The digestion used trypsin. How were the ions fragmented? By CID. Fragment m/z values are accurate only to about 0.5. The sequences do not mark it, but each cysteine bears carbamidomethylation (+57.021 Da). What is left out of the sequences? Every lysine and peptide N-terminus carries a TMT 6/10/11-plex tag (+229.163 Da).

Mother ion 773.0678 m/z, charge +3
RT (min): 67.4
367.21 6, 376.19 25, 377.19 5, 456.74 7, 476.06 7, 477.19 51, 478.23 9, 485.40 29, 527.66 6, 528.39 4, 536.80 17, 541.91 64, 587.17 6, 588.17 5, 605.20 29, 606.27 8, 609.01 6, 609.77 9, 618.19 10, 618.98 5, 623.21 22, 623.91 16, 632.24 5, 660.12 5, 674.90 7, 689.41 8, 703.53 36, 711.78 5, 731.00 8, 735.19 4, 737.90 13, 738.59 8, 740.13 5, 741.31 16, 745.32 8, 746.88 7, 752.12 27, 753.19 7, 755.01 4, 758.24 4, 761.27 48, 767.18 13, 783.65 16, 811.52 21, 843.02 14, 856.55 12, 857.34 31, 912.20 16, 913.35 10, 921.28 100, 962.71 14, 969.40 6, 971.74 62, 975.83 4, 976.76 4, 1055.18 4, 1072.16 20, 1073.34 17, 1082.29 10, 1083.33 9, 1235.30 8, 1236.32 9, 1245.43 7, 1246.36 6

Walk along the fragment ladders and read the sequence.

In neutral form, the 3+ precursor at m/z 773.0678 has a mass of 2316.182 Da.

The y ladder begins at 19.018 (water plus a proton) and is read from the C-terminus:
y1 376.19: +357.17 = K(+229.16)
y2 477.19: +101.00 = T
y3 605.20: +128.01 = Q
y4 752.12: +146.92 = F
y5 912.20: +160.08 = C(+57.02)
y6 1072.16: +159.96 = C(+57.02)
y7 1235.30: +163.14 = Y
What is left from the last y ion to MH+: 1081.89 = a gap (residues unknown)

b series, N-terminal end first, starting from the mass of a proton (1.007):
b1 367.21: +366.20 = H with the terminal +229.16
b ion 740.13: +372.92 = a gap (residues unknown)
b ion 969.40: +229.27 = a gap that may be D + N, or Q + T (this step gives no order)
b ion 1082.29: +112.89 = L/I
b ion 1245.43: +163.14 = Y

Sequence with mass gaps: H[gap 372.92][gap 229.27]LYCCFQTK. L = Leu or Ile.

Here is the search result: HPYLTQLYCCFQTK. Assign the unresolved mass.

372.92 = PYL (calculated 373.200)
229.27 = TQ (calculated 229.106)
Its calculated mass is 2316.180 Da, and the precursor gives 2316.182.

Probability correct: 99%
What each peak is:
* 376.19 = y1
* 477.19 = y2
* 605.20 = y3
* 752.12 = y4
* 912.20 = y5
* 456.74 = y5(2+)
* 1072.16 = y6
* 536.80 = y6(2+)
* 1235.30 = y7
* 618.19 = y7(2+)
* 674.90 = y8(2+)
* 738.59 = y9(2+)
* 975.83 = y13(2+)
* 367.21 = b1
* 740.13 = b4
* 969.40 = b6
* 485.40 = b6(2+)
* 1082.29 = b7
* 541.91 = b7(2+)
* 1245.43 = b8
* 623.21 = b8(2+)
* 703.53 = b9(2+)
* 783.65 = b10(2+)
* 857.34 = b11(2+)
* 921.28 = b12(2+)
* 971.74 = b13(2+)
* 587.17 = y3-H2O
* 735.19 = y4-NH3
* 767.18 = precursor-H2O(3+)
* 377.19 = y1 13C
* 478.23 = y2 13C
* 606.27 = y3 13C
* 753.19 = y4 13C
* 913.35 = y5 13C
* 1073.34 = y6 13C
* 1246.36 = b8 13C